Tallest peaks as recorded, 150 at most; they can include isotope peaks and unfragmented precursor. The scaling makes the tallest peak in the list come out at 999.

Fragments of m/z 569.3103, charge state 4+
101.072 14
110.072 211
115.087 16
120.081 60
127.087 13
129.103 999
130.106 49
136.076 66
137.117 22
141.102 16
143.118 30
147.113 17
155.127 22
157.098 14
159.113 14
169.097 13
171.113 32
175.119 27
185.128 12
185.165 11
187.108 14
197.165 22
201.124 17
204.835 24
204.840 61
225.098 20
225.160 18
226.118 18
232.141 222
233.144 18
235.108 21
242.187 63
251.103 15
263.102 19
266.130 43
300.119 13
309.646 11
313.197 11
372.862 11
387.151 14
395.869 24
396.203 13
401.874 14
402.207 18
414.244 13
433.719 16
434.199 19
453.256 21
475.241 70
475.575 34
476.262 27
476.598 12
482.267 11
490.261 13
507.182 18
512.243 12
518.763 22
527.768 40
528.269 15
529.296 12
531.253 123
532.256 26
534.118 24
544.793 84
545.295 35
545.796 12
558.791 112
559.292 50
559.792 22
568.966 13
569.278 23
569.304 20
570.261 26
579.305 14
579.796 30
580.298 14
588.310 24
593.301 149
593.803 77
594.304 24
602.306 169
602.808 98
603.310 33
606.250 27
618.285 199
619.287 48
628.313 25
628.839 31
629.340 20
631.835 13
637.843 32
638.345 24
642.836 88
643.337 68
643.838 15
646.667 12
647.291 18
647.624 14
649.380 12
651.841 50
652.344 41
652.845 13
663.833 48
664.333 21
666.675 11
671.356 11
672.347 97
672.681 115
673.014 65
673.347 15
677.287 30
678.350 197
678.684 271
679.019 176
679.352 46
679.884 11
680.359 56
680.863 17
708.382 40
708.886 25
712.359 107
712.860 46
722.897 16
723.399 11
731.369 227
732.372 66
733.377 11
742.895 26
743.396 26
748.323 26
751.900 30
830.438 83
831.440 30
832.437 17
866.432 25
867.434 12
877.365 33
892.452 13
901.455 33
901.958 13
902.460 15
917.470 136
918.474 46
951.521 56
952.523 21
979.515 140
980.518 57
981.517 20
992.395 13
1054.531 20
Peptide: LKPQARPVC[Carbamidomethyl]GLHSVISPSDGR
ID confidence: confident
Alternatives: -
Calculated mass: 2273.2063 Da
Precursor mass error: +2.6 ppm
Explained intensity: 35%
Bonds covered: 10 of 20
Source protein: Phosphatidylserine decarboxylase proenzyme, mitochondrial (PISD, Q9UG56)
Organism: Homo sapiens
Precursor neutral mass: 2273.212 Da
Residues the ladder does not order: L1-K2, P3-L11, S18-D19
Labelled peaks:
101.072: Q immonium
110.072: H immonium
175.119: y1
225.160: b2-NH3
232.141: y2
233.144: y2 iso1
242.187: b2
266.130: y5²⁺
300.119: int PSD
309.646: y6²⁺
387.151: int SPSD
434.199: y4
453.256: b12³⁺
482.267: b13³⁺
518.763: y10-H2O²⁺
527.768: y10²⁺
528.269: y10²⁺ iso1
531.253: y5
532.256: y5 iso1
618.285: y6
619.287: y6 iso1
649.380: int PQARPV
678.350: y19³⁺
678.684: y19³⁺ iso1
679.019: y19³⁺ iso2
679.352: y19³⁺ iso3
722.897: b13²⁺
723.399: b13²⁺ iso1
731.369: y7
732.372: y7 iso1
733.377: y7 iso2
830.438: y8
831.440: y8 iso1
832.437: y8 iso2
917.470: y9
918.474: y9 iso1
1054.531: y10

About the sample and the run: Organism: Homo sapiens. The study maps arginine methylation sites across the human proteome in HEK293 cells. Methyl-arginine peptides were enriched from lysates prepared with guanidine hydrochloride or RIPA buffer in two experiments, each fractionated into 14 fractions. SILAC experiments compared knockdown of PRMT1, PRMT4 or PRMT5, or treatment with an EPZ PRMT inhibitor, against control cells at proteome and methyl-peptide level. The sample: strain: HEK293; material: cells; method: SILAC labelling; fraction: 11. The proteins were cleaved with trypsin. Spectra were acquired by HCD fragmentation.